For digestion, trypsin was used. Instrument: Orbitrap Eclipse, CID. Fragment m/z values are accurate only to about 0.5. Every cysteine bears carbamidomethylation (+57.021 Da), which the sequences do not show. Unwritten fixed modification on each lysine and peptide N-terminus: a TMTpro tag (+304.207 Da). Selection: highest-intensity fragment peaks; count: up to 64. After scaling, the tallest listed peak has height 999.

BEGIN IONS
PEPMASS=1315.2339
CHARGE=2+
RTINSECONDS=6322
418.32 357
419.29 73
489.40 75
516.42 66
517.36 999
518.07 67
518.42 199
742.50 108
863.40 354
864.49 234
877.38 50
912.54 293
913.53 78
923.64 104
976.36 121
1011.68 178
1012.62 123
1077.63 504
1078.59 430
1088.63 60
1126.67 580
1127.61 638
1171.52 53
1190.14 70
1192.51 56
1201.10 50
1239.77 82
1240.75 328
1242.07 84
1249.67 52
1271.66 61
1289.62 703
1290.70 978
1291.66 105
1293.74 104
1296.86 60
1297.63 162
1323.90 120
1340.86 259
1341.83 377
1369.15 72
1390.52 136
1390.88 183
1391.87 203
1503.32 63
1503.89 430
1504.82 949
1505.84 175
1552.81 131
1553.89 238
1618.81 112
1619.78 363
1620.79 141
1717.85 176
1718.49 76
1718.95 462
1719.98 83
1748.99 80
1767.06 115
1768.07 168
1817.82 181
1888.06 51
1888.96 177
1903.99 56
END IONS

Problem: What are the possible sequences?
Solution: LVPQAVVDLTPDTLPYWELR - high, 99%

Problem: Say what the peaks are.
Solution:
b1 418.32
b1 isotope 419.29
a2 489.40
b2 517.36
b4 742.50
y6 863.40
y6 isotope 864.49
b6 912.54
b6 isotope 913.53
y7 976.36
b7 1011.68
b7 isotope 1012.62
y8 1077.63
y8 isotope 1078.59
b8 1126.67
y9 1192.51
b9 1239.77
y10-H2O 1271.66
y10 1289.62
b10-NH3 1323.90
b10 1340.86
y11 1390.88
y12 1503.89
b12 1552.81
y13 1618.81
y14 1717.85
b14-H2O 1748.99
b14 1767.06
y16 1888.06